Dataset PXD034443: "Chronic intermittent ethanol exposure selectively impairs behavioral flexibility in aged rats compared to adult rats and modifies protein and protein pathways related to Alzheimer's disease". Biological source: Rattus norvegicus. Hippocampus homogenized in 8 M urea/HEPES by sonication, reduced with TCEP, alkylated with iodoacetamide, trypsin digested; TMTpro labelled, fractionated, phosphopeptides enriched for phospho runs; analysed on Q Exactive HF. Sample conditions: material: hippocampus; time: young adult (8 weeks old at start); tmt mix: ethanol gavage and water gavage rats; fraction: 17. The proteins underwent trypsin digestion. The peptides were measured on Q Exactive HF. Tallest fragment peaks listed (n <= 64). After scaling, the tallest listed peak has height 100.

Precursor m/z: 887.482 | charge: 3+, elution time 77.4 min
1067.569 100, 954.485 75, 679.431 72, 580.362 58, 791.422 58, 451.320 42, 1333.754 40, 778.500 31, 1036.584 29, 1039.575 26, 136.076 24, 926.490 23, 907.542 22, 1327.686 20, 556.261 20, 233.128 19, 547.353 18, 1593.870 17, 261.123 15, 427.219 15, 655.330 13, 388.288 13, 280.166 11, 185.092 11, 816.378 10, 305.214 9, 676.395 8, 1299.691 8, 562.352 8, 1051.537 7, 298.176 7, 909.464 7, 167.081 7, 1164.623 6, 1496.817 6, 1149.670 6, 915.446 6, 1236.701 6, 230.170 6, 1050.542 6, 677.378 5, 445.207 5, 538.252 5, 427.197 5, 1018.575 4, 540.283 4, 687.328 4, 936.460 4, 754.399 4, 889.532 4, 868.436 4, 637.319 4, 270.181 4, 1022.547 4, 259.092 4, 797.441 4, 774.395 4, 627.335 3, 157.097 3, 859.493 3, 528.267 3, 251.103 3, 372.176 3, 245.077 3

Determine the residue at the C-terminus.
K (lysine).

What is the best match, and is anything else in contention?
NK(+304.21)EDYIPYPSIEEVVEK(+304.21)
Conf.: 99%

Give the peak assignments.
451.320: y1+, 580.362: y2+, 679.431: y3+, 778.500: y4+, 907.542: y5+, 1036.584: y6+, 1149.670: y7+, 1236.701: y8+, 1333.754: y9+, 1496.817: y10+, 1593.870: y11+, 797.441: y11++, 547.353: b2+, 676.395: b3+, 791.422: b4+, 954.485: b5+, 1067.569: b6+, 1164.623: b7+, 1327.686: b8+, 562.352: y2-H2O+, 889.532: y5-H2O+, 1018.575: y6-H2O+, 774.395: b4-NH3+, 1050.542: b6-NH3+, 926.490: a5+, 1039.575: a6+, 1299.691: a8+, 157.097: internal PS-CO, 167.081: internal PS-H2O, 185.092: internal PS, 233.128: internal PY-CO, 245.077: internal ED, 259.092: internal EE, 261.123: internal PY, 280.166: internal PSI-H2O, 298.176: internal PSI, 372.176: internal IEE, 427.219: internal PSIE, 445.207: internal PYPS, 556.261: internal PSIEE, 655.330: internal PSIEEV, 677.378: internal K(+304.21)ED, 136.076: imm. Y, 305.214: whole tag, 1051.537: b6-NH3+ 13C

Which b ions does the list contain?
b2, b3, b4, b5, b6, b7 and b8.